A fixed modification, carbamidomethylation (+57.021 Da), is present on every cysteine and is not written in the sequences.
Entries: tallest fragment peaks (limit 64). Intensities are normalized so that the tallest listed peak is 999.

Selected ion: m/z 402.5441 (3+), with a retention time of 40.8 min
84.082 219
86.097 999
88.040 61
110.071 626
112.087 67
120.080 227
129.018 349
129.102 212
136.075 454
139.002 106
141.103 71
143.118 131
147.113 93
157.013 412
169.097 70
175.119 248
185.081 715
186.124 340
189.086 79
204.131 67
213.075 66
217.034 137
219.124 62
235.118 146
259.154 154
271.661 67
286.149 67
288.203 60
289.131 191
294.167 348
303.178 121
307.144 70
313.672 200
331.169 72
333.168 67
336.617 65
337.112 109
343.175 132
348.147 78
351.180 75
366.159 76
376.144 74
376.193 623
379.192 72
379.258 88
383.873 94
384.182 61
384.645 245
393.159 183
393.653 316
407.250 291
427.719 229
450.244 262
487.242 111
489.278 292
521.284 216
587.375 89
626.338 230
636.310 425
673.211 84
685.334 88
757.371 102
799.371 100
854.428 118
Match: RHLYDAFQR [almost certain]
Mods: none; Formula: C54H80N18O14; Intensity explained: 40%; Cleavages seen: 7 of 8; Protein's organism: Bacillus atrophaeus
What each peak is: 86.097 (Imm-L/I); 88.040 (Imm-D); 110.071 (Imm-H); 112.087 (Imm-R-NH3); 120.080 (Imm-F); 136.075 (Imm-Y); 175.119 (y1); 204.131 (b3^2); 286.149 (y2-NH3); 294.167 (b2); 303.178 (y2); 343.175 (b5^2); 379.258 (a3); 407.250 (b3); 450.244 (y3); 521.284 (y4); 636.310 (y5); 685.334 (b5); 799.371 (y6)

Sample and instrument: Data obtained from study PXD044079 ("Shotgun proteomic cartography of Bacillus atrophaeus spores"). The sample originates from Bacillus atrophaeus ATCC 9372. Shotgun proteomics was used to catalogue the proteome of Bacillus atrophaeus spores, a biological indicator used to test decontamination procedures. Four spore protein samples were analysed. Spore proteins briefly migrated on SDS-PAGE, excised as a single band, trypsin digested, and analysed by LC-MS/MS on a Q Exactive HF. Recorded for this sample: strain: ATCC 9372; material: spores; extract: SDS-PAGE single band, trypsin digest. Cleavage enzyme: trypsin. Spectra from Q Exactive HF.